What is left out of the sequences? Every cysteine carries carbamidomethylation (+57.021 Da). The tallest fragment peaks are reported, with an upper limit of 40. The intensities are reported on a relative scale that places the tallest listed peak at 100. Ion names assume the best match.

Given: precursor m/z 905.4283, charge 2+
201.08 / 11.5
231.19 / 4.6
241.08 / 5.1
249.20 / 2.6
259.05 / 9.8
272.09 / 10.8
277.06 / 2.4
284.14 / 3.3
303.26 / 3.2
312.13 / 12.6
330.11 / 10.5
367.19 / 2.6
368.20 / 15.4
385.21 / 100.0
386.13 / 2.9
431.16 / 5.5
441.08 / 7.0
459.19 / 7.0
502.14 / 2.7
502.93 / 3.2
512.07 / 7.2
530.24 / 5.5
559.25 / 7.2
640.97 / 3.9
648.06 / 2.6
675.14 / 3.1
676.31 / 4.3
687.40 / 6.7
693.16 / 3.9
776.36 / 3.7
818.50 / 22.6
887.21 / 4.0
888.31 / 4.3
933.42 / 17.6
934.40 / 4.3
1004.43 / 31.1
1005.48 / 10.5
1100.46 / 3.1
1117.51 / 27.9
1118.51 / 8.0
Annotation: 303.26 [y2+ +KR]; 559.25 [y4+ +QQ]; 687.40 [y5+ +Q]; 933.42 [y7+ +DM]; 1004.43 [y8+ +A]; 502.93 [y8++]; 1117.51 [y9+ +L]; 640.97 [y10++ +Y]; 776.36 [y13++ +AEA]; 259.05 [b2+ +EE]; 330.11 [b3+ +A]; 459.19 [b4+ +E]; 530.24 [b5+ +A]; 693.16 [b6+ +Y]; 1100.46 [y9-NH3+]; 241.08 [b2-H2O+]; 312.13 [b3-H2O+]; 441.08 [b4-H2O+]; 512.07 [b5-H2O+]; 675.14 [b6-H2O+]; 231.19 [a2+]; 502.14 [a5+]; 818.50 [y6+ or b14++]; 934.40 [y7+ 13C]; 1005.48 [y8+ 13C]; 1118.51 [y9+ 13C]
Rank 1: EEAEAYLADMQQQKR [99%]
PTMs: none; Chemical formula: C75H120N22O28S; Calculated monoisotopic mass: 1808.8363 Da; Precursor error: +3.2 ppm; Matched intensity: 57%; Bond coverage: 10 of 14; Source protein: Sulfite reductase [NADPH] flavoprotein alpha-component (cysJ, O32214); Species: Bacillus subtilis; Order not fixed by the main ion series: D9-M10, K14-R15

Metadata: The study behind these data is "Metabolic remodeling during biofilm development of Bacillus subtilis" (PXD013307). Species sampled: Bacillus subtilis subsp. subtilis NCIB 3610 = ATCC 6051 = DSM 10. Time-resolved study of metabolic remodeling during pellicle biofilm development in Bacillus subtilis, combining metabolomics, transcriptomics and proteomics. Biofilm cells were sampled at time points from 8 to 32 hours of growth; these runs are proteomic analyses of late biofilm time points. Conditions of this sample: strain: NCIB 3610; material: pellicle biofilm cells; time: 28 h. Digestion protease: trypsin. Peptides were fragmented with HCD. Fragment masses are of low resolution, good to about 0.5 m/z.